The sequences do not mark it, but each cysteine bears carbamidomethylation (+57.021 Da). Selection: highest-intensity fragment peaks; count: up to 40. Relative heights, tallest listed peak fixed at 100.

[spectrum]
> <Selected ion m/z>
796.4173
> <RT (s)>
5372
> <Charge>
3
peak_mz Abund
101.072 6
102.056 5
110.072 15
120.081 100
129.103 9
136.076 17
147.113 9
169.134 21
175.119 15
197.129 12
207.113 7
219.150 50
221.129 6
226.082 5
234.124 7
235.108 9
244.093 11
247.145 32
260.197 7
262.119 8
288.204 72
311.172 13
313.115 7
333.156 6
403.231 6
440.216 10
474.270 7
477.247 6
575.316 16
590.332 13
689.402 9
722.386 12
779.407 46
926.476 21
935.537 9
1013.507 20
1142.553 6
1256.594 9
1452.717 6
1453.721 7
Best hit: FVVK[GG]AYLPVNESFGFTADLR (prob. 0.99)
Calculated mass: 2386.2321 Da
Mass error: -0.9 ppm
Cleavages seen: 13 of 19
Protein match: Elongation factor 2 (EEF2, P13639)
Protein positions: 782-801
Protein's organism: Homo sapiens
Neutral mass: 2386.230 Da
Specificity: one end was not made by the enzyme
Residues the ladder does not order: F1-V2, V3-L7, P8-V9
Fragment assignments:
102.056 imm E
120.081 imm F
136.076 imm Y
169.134 internal PV-CO
175.119 y1
197.129 internal PV
207.113 internal AY-CO
219.150 a2
226.082 internal NE-H2O
235.108 internal AY
244.093 internal NE
247.145 b2
288.204 y2
311.172 internal PVN
403.231 y3
440.216 internal PVNE
474.270 y4
477.247 internal K[GG]AY
575.316 y5
590.332 internal K[GG]AYL
722.386 y6
779.407 y7
926.476 y8
935.537 b7
1013.507 y9
1142.553 y10
1256.594 y11
1452.717 y13
1453.721 y13 isotope

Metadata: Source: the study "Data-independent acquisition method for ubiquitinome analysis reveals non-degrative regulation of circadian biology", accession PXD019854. The biological source of the sample is Homo sapiens. Digestion enzyme: trypsin. Recorded with HCD fragmentation (instrument: Q Exactive).